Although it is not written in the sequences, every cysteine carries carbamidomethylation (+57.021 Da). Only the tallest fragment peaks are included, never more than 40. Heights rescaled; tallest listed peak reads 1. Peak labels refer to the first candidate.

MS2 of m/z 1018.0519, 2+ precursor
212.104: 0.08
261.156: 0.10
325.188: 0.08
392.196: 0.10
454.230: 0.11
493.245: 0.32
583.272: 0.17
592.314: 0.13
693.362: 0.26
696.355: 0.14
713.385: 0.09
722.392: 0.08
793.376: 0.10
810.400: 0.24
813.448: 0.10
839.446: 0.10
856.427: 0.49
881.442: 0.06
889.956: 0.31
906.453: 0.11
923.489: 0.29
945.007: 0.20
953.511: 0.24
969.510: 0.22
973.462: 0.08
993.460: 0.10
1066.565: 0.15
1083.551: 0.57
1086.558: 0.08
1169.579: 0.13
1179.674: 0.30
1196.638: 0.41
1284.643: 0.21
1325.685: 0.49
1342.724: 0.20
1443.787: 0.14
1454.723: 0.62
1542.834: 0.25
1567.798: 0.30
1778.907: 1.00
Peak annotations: 212.104: int. PN | 261.156: y2 | 325.188: int. PNL | 392.196: y3 | 454.230: int. PNLE | 493.245: y4 | 583.272: int. PNLEE | 592.314: y5 | 693.362: y6 | 696.355: int. PNLEEL | 713.385: b12-18^2 | 722.392: b12^2 | 813.448: b14-18^2 | 856.427: y7 | 881.442: y15-17^2 | 889.956: y15^2 | 945.007: b16^2 | 969.510: y8 | 1083.551: y9 | 1179.674: b10 | 1196.638: y10 | 1325.685: y11 | 1443.787: b12 | 1454.723: y12 | 1567.798: y13 | 1778.907: y15
Best hit: KKPNLEELNIYTVTMNK 99%
Chemical formula: C90H151N23O28S | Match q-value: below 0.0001 | From protein: SAG-related sequence SRS48E (TGVEG_296640, A0A125YYK7) | Position in protein: 118-134 | Residues whose order the peaks leave open: P3-N4

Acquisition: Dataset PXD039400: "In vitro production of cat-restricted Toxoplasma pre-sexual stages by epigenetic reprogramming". Species listed for the study: Homo sapiens and Toxoplasma gondii RH. Infected human fibroblasts were lysed in cell lysis buffer. Proteins were stacked on a NuPAGE gel and digested in-gel with trypsin. NanoLC-MS/MS used a 200 cm µPAC column, a 360-min gradient and a Q Exactive HF. Protein digestion was performed with trypsin. Mass spectrometer: Q Exactive HF.